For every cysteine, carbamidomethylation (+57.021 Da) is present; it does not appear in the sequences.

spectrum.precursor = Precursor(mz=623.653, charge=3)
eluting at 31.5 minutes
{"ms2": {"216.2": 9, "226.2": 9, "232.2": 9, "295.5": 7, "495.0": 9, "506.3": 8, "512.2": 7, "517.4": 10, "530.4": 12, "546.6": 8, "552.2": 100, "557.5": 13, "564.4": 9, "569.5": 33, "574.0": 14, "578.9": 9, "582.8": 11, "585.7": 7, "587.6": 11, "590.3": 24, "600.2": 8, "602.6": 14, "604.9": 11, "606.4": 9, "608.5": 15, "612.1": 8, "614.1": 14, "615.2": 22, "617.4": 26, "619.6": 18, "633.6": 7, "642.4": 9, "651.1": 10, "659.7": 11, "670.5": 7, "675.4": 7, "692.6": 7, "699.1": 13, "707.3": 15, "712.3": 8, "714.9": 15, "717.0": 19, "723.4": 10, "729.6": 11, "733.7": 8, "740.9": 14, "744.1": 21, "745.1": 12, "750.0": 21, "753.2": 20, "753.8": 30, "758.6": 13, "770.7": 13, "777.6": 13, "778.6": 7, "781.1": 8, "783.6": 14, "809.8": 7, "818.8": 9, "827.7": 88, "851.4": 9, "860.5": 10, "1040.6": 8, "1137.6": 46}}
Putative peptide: SKPQYKPPEEKMNHR 99%
Mods: none
Molecular formula: C81H129N25O24S
Calculated monoisotopic mass: 1867.9363 Da
Bond coverage: 6 of 14
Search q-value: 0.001
Protein's organism: Pogona vitticeps
Order not shown by the fragments: S1-K2, P3-Q4, P8-K11, M12-R15
Ions assigned: 557.5 y4+; 1040.6 y8+; 1137.6 y9+; 569.5 y9++; 633.6 y10++; 714.9 y11++; 827.7 y13++; 552.2 y13+++; 216.2 b2+

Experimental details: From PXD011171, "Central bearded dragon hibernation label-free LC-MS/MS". Source species: Pogona vitticeps. Protein cleavage by trypsin. Measured on Orbitrap Fusion Lumos. Fragment masses are of low resolution, good to about 0.5 m/z.